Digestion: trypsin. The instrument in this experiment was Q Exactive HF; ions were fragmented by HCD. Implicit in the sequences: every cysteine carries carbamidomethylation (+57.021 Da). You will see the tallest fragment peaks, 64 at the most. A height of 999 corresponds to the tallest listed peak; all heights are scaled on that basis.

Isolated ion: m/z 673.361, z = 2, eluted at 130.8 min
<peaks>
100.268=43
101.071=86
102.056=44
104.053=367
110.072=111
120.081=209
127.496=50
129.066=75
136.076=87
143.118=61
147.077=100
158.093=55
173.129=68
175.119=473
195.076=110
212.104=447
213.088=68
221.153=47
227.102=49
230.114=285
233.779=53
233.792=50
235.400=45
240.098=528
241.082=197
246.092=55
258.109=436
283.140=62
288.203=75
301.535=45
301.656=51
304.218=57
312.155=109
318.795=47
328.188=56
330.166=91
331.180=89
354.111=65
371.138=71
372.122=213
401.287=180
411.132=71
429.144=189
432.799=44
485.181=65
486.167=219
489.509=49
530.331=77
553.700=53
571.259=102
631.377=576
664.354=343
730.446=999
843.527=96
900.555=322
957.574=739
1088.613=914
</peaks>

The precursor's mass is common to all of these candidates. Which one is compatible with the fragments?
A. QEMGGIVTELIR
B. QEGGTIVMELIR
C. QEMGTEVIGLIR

A. Matched b and y ions by option: 11 for A, 6 for B and 7 for C.

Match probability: 99%
Annotation: 730.446: y6, 1088.613: y10, 957.574: y9, 631.377: y5, 240.098: b2-H2O, 175.119: y1, 258.109: b2, 104.053: imm M, 664.354: parent-H2O++, 900.555: y8, 230.114: a2, 486.167: b5-NH3, 372.122: b3-NH3, 241.082: b2-NH3, 429.144: b4-NH3, 401.287: y3, 312.155: int. VTE-H2O, 843.527: y7, 330.166: int. VTE, 101.071: a1, 530.331: y4, 288.203: y2, 371.138: b3-H2O, 485.181: b5-H2O, 246.092: int. MGG, 158.093: y1-NH3, 102.056: imm E